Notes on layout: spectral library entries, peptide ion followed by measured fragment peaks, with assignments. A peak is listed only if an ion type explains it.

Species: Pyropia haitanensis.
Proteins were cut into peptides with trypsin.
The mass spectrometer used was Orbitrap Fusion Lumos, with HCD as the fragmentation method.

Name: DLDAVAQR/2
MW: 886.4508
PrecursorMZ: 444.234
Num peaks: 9
175.119 144 y1
201.124 999 a2
229.119 173 b2
286.149 103 y2-NH3
344.147 217 b3
374.215 216 y3
473.283 222 y4
544.323 370 y5
659.346 698 y6
Assignment confidence: almost certain

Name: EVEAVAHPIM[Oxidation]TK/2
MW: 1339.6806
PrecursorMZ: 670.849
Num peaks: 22
129.103 57 y1-H2O
130.087 55 y1-NH3
147.112 121 y1
201.123 999 a2
211.108 249 b2-H2O
229.119 291 b2
248.164 116 y2
340.153 291 b3-H2O
358.168 254 b3
411.188 227 b4-H2O
429.199 220 b4
508.272 145 y4
556.793 139 y10++
605.336 827 y5
661.836 122 prec-H2O++
718.365 86 b7-H2O
724.387 143 y6-H2O
742.392 302 y6
813.434 322 y7
912.490 264 y8
919.533 92 y9-CH4SO
983.516 243 y9
Assignment confidence: almost certain

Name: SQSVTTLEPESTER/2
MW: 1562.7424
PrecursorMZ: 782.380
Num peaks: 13
175.120 78 y1
216.098 508 b2
285.121 426 b3-H2O
303.130 234 b3
384.190 106 b4-H2O
492.242 119 y4
718.341 835 y6
847.381 425 y7
960.469 384 y8
1061.523 442 y9
1162.565 999 y10
1261.621 222 y11
1348.661 430 y12
Assignment confidence: almost certain